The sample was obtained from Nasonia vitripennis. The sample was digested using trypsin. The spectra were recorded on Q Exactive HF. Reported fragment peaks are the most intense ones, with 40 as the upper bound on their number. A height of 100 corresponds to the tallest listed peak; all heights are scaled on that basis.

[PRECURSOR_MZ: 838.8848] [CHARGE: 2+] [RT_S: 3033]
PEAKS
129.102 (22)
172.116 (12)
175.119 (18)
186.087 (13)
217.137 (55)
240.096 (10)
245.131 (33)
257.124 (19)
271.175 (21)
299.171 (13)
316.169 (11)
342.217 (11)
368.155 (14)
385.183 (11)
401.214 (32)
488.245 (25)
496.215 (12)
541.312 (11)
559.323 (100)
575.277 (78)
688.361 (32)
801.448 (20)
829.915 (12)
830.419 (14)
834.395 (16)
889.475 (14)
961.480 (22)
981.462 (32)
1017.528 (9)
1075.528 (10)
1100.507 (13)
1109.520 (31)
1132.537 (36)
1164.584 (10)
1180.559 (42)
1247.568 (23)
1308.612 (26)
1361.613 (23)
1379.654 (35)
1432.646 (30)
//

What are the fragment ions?
ion	m/z
y1	175.119
AN internal	186.087
a2	217.137
b2	245.131
LAN internal	299.171
b3	316.169
y3	401.214
y4	488.245
y5	575.277
y6	688.361
y7	801.448
y8	961.480
y9	1075.528
y10	1132.537
y11	1247.568
y12	1361.613
y13	1432.646

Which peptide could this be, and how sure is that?
MLANDGNC(cam)LISSPER, fairly confident, 90%

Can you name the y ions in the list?
y1, y3, y4, y5, y6, y7, y8, y9, y10, y11, y12 and y13.

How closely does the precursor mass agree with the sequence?
theoretical_mz=838.8902; error=-6.4 ppm.

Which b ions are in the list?
b2 and b3.